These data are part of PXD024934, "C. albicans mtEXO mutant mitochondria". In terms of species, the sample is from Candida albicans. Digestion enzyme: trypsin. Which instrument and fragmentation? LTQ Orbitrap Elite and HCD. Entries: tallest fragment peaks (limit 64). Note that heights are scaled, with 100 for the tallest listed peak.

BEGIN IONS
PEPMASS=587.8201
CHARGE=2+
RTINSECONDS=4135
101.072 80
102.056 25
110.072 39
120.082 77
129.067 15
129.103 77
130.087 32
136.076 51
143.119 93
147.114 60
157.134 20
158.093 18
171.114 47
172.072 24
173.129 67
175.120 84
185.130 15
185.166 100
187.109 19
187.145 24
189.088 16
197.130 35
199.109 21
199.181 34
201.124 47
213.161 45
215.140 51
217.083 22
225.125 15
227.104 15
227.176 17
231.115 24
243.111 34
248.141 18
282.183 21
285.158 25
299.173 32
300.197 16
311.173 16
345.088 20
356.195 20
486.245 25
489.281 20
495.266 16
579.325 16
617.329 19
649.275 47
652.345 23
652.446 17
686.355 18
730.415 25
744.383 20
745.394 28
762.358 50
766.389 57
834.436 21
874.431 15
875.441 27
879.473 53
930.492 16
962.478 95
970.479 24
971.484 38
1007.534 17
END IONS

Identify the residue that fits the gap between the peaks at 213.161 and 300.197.
Gap: 87.036 | Match: serine (S) | Residue mass: 87.032

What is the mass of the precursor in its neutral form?
A neutral mass of 1173.626 Da follows from (m/z − 1.00728) × 2.

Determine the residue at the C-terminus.
It is arginine (R).

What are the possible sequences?
VLSLINC[Carbamidomethyl]EAR
Chance of being right: 99%

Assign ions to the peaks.
102.056: imm(E)
158.093: y(1)-NH3+
175.120: y(1)+
185.166: a(2)+
213.161: b(2)+
282.183: b(3)-H2O+
300.197: b(3)+
649.275: y(5)+
762.358: y(6)+
875.441: y(7)+
962.478: y(8)+

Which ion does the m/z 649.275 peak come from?
The annotation at m/z 649.275 is y(5)+, which stands for the last 5 residues (NCEAR), charge 1+.

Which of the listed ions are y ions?
y1, y5, y6, y7 and y8.